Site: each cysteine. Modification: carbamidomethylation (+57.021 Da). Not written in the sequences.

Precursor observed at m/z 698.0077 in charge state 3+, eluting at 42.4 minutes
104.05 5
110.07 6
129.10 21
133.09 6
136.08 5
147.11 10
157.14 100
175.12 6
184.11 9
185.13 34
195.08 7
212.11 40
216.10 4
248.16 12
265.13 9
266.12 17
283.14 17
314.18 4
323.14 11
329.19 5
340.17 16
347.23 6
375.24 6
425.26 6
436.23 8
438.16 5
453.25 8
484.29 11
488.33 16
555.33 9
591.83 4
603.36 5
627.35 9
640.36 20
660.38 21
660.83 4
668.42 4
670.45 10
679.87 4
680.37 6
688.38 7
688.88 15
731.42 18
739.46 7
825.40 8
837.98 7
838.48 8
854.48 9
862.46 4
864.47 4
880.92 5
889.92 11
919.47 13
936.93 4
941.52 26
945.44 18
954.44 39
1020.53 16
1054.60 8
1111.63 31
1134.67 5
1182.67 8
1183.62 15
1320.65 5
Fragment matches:
| m/z | ion |
|---|---|
| 175.12 | y1 +R |
| 375.24 | y3 +SL |
| 488.33 | y4 +L |
| 603.36 | y5 +D |
| 660.38 | y6 +G |
| 731.42 | y7 +A |
| 862.46 | y8 +M |
| 919.47 | y9 +G |
| 1020.53 | y10 +T |
| 1320.65 | y12 +HY |
| 660.83 | y12^2 |
| 825.40 | y15^2 +NQS |
| 889.92 | y16^2 +E |
| 954.44 | y17^2 +E |
| 185.13 | b2 +AI |
| 314.18 | b3 +E |
| 880.92 | y16-H2O^2 |
| 945.44 | y17-H2O^2 |
| 157.14 | a2 |
| 216.10 | internal QS |
| 104.05 | M immonium |
| 110.07 | H immonium |
| 136.08 | Y immonium |
Best match: AIEENQSHYTGMAGDLSLR
Certainty: high, 99%
Competing matches: none
Molecular formula: C87H138N26O32S
Monoisotopic mass: 2090.9691 Da
Mass error: +15.4 ppm
Backbone bonds with an ion: 13 of 18
From protein: Aminotransferase (CKN69_07995, A0A7Z8G448)
Location: 56-74
Organism: Carnobacterium divergens
Neutral mass: 2091.001 Da
Order not shown by the fragments: A1-I2, N5-S7, H8-Y9, S17-L18
Looks chimeric with: NPAGLSDALAHVTK (2+), giving y1 147.11, b2 212.11, y2 248.16, b3 283.14, b4 340.17, y3 347.23, b5 453.25, y4 484.29, y5 555.33, y6 668.42, y7 739.46, y8 854.48, y9 941.52, y10 1054.60, y11 1111.63, y12 1182.67

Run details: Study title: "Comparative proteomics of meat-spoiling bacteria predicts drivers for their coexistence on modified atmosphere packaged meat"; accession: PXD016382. Sample details: material: bacterial cells; medium: meat simulation medium; time: exponential growth phase. Digested with trypsin. MS/MS on Q Exactive HF-X, fragmentation by HCD.